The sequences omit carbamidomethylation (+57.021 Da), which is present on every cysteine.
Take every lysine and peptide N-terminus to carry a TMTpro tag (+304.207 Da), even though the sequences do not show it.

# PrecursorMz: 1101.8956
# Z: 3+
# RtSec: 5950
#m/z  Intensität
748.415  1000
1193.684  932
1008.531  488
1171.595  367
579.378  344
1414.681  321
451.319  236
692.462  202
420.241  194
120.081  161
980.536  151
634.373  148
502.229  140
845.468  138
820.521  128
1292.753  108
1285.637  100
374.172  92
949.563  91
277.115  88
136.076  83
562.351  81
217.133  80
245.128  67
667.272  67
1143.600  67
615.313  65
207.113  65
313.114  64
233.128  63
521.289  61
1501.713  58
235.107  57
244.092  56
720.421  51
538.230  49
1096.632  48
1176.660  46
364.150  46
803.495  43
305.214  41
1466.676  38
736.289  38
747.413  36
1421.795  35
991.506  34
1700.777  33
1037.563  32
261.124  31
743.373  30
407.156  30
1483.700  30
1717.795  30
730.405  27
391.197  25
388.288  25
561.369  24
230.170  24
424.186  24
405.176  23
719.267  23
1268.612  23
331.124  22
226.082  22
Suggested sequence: N[Deamidated]TLNPYYNESFSFEVPFEQIQK - very strong, 99%
Formula: C141[13C]14H225N29[15N]4O46 | Calculated mass: 3302.6633 Da | Mass error: +0.5 ppm | Share of listed intensity explained: 95% | Cleavages seen: 19 of 21 | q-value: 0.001 | Neutral mass: 3302.665 Da | Order taken from the database: F11-F13
Fragment annotation: 120.08 (immonium F) | 136.08 (immonium Y) | 207.11 (int. SF-CO) | 217.13 (int. PF-CO) | 226.08 (int. NE-H2O) | 233.13 (int. PY-CO) | 235.11 (int. SF) | 244.09 (int. NE) | 245.13 (int. PF) | 261.12 (int. PY) | 305.21 (tag ion) | 313.11 (int. NES-H2O) | 331.12 (int. NES) | 364.15 (int. ESF) | 374.17 (int. PFE) | 405.18 (int. FEQ) | 407.16 (int. YNE) | 420.24 (b1) | 424.19 (int. PYY) | 451.32 (y1) | 502.23 (int. PFEQ) | 521.29 (b2) | 538.23 (int. NPYY) | 561.37 (y2-H2O) | 562.35 (y2-NH3) | 579.38 (y2) | 615.31 (int. PFEQI) | 634.37 (b3) | 667.27 (int. PYYNE) | 692.46 (y3) | 720.42 (a4) | 730.41 (b4-H2O) | 743.37 (int. PFEQIQ) | 748.42 (b4) | 803.50 (y4-NH3) | 820.52 (y4) | 845.47 (b5) | 949.56 (y5) | 980.54 (a6) | 991.51 (b6-NH3) | 1008.53 (b6) | 1096.63 (y6) | 1143.60 (a7) | 1171.60 (b7) | 1176.66 (y7-NH3) | 1193.68 (y7) | 1268.61 (b8-NH3) | 1285.64 (b8) | 1292.75 (y8) | 1414.68 (b9) | 1421.80 (y9) | 1483.70 (b10-H2O) | 1501.71 (b10) | 1717.80 (b12-H2O)

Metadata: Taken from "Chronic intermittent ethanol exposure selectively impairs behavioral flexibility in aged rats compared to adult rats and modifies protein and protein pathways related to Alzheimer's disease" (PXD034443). The sample comes from Rattus norvegicus. Experimental condition: material: hippocampus; time: young adult (8 weeks old at start); tmt mix: ethanol gavage and water gavage rats; fraction: 24. Digestion enzyme: trypsin. The instrument in this experiment was Q Exactive HF.